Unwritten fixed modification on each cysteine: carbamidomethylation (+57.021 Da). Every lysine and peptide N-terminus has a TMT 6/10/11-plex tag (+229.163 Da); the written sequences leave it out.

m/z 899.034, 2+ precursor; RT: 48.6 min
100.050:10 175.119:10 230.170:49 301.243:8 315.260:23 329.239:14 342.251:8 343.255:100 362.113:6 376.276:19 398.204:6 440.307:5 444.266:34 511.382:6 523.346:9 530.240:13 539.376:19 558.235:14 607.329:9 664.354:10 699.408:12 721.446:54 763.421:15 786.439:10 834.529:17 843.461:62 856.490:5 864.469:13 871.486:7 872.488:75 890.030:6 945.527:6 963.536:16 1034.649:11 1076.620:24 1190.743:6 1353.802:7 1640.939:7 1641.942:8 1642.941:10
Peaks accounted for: 376.276 is y1 | 523.346 is y2 | 721.446 is y4 | 834.529 is y5 | 1034.649 is y7 | 1190.743 is y9 | 1353.802 is y10 | 329.239 is b1 | 444.266 is b2 | 607.329 is b3 | 664.354 is b4 | 763.421 is b5 | 864.469 is b6 | 963.536 is b7 | 1076.620 is b8 | 945.527 is b7-H2O | 301.243 is a1 | 890.030 is p-H2O(2+) | 230.170 is whole tag
ID: VN[Deamidated]YGVTVLPTFK
Posterior probability: 99%
Elemental formula: C80[13C]8H139N15[15N]2O22
Monoisotopic mass: 1796.0490 Da
Bonds covered: 10 of 11
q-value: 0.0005
Protein: Maltose/maltodextrin-binding periplasmic protein (malE, P0AEX9)
Location: 266-277
Measured neutral mass: 1796.053 Da
Residues whose order the peaks leave open: P9-T10

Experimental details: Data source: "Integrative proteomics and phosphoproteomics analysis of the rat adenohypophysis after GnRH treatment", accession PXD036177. The sample was sourced from Rattus norvegicus. Sample details: material: adenohypophysis; multiplexed conditions: negative control and GnRH (gonadorelin) treated. Enzyme used for proteolysis: trypsin. Instrument: Q Exactive HF, HCD.